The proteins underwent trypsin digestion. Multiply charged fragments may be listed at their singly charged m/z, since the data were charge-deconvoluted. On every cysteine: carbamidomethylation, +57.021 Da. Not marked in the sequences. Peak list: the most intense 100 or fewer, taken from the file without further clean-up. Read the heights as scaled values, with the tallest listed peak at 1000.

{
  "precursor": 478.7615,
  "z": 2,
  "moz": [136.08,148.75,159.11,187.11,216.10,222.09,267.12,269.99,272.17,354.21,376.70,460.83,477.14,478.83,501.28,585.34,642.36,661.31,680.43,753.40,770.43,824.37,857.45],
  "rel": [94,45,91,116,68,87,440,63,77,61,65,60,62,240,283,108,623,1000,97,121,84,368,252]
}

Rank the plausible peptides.
VSQGPNLNK (confident)

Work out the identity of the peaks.
- 159.11: a2
- 187.11: b2
- 585.34: y5
- 642.36: y6
- 753.40: y7-NH3
- 770.43: y7
- 857.45: y8

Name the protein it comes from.
Uncharacterized protein LOC113495061 isoform X1 (LOC113495061, A0A7E5VME9, Trichoplusia ni), residues 109 to 117.